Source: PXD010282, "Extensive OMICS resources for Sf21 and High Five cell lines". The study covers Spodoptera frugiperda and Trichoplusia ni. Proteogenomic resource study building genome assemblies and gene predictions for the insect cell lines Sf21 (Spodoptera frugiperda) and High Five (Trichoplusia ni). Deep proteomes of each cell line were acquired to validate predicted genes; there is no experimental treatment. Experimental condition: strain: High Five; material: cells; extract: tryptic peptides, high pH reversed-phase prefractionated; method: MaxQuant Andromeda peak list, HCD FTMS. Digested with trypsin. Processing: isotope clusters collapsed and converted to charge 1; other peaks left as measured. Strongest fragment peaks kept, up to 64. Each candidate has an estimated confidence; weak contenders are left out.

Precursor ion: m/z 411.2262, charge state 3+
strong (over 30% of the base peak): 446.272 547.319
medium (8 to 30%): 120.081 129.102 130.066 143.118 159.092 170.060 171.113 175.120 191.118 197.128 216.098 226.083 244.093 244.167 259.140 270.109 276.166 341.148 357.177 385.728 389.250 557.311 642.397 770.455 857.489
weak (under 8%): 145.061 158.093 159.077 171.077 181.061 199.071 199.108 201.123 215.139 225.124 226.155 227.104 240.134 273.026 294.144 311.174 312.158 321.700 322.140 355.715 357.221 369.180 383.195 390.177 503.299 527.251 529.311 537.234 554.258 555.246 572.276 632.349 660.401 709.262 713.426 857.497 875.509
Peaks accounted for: [(175.120, "y1+"), (276.166, "y2+"), (389.250, "y3+"), (446.272, "y4+"), (547.319, "y5+"), (660.401, "y6+"), (244.093, "b2+"), (357.177, "b3+"), (572.276, "b6+"), (158.093, "y1-NH3+"), (259.140, "y2-NH3+"), (529.311, "y5-H2O+"), (642.397, "y6-H2O+"), (321.700, "y6-H2O++"), (713.426, "y7-H2O+"), (357.221, "y7-H2O++"), (770.455, "y8-H2O+"), (385.728, "y8-H2O++"), (857.489, "y9-H2O+"), (226.083, "b2-H2O+"), (554.258, "b6-H2O+"), (555.246, "b6-NH3+"), (216.098, "a2+"), (143.118, "internal-GL-CO"), (145.061, "internal-SG"), (159.077, "internal-TG"), (171.113, "internal-GL"), (197.128, "internal-LT-H2O"), (201.123, "internal-LS"), (215.139, "internal-LT")]
Match: NELSGALTGLTR
Probability: 99%
PTMs: none | Molecular formula: C51H90N16O19 | Monoisotopic mass: 1230.6568 Da | Share of listed intensity explained: 67% | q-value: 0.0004 | Precursor neutral mass: 1230.657 Da | Order not shown by the fragments: N1-E2, S4-A6